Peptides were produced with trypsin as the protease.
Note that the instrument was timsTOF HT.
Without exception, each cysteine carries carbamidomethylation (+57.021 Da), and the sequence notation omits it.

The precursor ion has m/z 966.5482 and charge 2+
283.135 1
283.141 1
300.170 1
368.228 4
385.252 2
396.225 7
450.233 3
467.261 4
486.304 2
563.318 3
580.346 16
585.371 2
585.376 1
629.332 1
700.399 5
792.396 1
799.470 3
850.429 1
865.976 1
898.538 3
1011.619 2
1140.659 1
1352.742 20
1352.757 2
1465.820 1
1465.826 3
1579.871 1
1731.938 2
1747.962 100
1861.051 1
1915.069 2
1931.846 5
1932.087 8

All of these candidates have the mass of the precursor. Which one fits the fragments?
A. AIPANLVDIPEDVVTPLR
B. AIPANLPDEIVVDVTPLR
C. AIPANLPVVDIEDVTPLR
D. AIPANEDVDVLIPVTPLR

Best fit: B
Matched fragment ions of the b and y series: 11 for A, 15 for B, 11 for C and 8 for D.

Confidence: almost certain
Annotation: 385.252 = y3 | 486.304 = y4 | 585.371 = y5 | 700.399 = y6 | 799.470 = y7 | 898.538 = y8 | 1011.619 = y9 | 1140.659 = y10 | 1352.742 = y12 | 1465.826 = y13 | 1579.871 = y14 | 1747.962 = y16 | 1861.051 = y17 | 467.261 = b5 | 580.346 = b6 | 368.228 = y3-NH3 | 865.976 = y16-NH3^2 | 450.233 = b5-NH3 | 563.318 = b6-NH3 | 1932.087 = prec | 283.141 = internal PAN | 396.225 = internal IPAN